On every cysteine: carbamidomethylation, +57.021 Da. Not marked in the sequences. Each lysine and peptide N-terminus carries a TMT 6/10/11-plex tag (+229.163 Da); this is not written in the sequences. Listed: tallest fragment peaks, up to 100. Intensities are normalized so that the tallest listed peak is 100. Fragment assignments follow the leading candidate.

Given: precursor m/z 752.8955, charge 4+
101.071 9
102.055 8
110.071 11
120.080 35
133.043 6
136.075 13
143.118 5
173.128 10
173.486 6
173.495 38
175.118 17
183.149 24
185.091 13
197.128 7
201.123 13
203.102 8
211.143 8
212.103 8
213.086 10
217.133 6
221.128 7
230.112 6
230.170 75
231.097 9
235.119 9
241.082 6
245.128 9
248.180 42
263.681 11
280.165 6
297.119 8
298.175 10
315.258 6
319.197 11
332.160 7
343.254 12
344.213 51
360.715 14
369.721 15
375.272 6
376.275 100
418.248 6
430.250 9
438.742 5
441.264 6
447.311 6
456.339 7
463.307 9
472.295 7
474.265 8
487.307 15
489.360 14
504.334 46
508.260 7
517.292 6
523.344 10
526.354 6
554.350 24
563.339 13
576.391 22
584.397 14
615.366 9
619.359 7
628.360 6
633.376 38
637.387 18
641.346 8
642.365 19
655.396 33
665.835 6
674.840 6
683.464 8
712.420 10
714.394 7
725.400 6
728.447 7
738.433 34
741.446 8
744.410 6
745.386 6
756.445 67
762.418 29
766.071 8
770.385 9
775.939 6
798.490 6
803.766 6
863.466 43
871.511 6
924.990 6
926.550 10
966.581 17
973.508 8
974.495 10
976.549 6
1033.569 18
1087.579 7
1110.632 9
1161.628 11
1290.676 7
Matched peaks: 376.28 is y1, 504.33 is y2, 633.38 is y3, 762.42 is y4, 863.47 is y5, 976.55 is y6, 1033.57 is y7, 517.29 is y7^2, 1161.63 is y9, 1290.68 is y10, 344.21 is b1, 441.26 is b2, 554.35 is b3, 655.40 is b4, 756.45 is b5, 966.58 is b7, 1110.63 is b9, 487.31 is y2-NH3, 615.37 is y3-H2O, 744.41 is y4-H2O, 745.39 is y4-NH3, 1087.58 is y8-NH3, 637.39 is b4-H2O, 738.43 is b5-H2O, 526.35 is a3, 728.45 is a5, 173.13 is LS-CO internal, 183.15 is PL-CO internal, 185.09 is TT-H2O internal, 201.12 is LS internal, 203.10 is TT internal, 211.14 is PL internal, 213.09 is TE-H2O internal, 231.10 is TE internal, 280.17 is PLS-H2O internal, 298.18 is PLS internal, 101.07 is immonium Q, 102.06 is immonium E, 120.08 is immonium F, 133.04 is immonium C(cam), 230.17 is intact tag
Peptide: NPLTTPLSGCTFTVEGAGLTEEQK, very high, 99%
Mods: only the fixed ones | Elemental formula: C125[13C]8H216N30[15N]2O44S | Precursor error: -1.6 ppm | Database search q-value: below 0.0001 | Source protein: Protein-glutamine gamma-glutamyltransferase 2 (TGM2, A0A0B8RZZ6) | Organism: Sus scrofa | Observed mass: 3007.553 Da | Residues whose order the peaks leave open: P6-L7, S8-G9, C10-V14, G16-A17

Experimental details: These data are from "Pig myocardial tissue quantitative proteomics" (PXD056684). The sample material stems from Sus scrofa domesticus. Conditions of this sample: strain: Large White; material: myocardial tissue. The enzyme used for digestion was trypsin. Spectra from Orbitrap Fusion, fragmentation method HCD.